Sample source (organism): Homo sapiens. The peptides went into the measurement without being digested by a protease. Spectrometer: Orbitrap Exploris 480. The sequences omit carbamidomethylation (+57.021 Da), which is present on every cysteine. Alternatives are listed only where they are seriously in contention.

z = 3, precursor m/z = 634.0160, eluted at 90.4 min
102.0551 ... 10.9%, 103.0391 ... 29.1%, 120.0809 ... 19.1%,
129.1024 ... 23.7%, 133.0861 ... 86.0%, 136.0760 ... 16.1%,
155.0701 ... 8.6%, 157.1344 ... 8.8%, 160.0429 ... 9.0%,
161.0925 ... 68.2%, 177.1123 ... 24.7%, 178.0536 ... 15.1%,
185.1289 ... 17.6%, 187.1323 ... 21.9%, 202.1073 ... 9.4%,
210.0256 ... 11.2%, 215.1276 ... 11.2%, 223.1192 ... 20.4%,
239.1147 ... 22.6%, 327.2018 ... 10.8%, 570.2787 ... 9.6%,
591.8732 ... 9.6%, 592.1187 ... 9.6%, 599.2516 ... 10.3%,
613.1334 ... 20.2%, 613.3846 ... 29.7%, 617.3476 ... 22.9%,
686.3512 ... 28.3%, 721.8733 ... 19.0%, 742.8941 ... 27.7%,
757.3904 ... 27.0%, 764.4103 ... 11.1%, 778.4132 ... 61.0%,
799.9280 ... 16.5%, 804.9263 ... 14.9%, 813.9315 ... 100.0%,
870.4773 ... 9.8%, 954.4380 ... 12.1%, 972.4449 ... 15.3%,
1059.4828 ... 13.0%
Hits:
- THSMIDSSLSKIALAAIAA | 0.99
Molecular formula: C82H142N22O27S
Error: +6.6 ppm
Protein: Amphiregulin (AREG, P15514)
Position in protein: 188-206
Precursor neutral mass: 1899.026 Da
Stretches of unproven order: T1-H2, S3-L9, K11-A13
Peak labels: IA-CO internal at 157.13, y2 at 161.09, IA internal at 185.13, b2 at 239.11, y4-H2O at 327.20, b13++ at 686.35, b14++ at 742.89, b15++ at 778.41, b16-H2O++ at 804.93, b16++ at 813.93, b17++ at 870.48, b9-H2O at 954.44, b9 at 972.44, b10 at 1059.48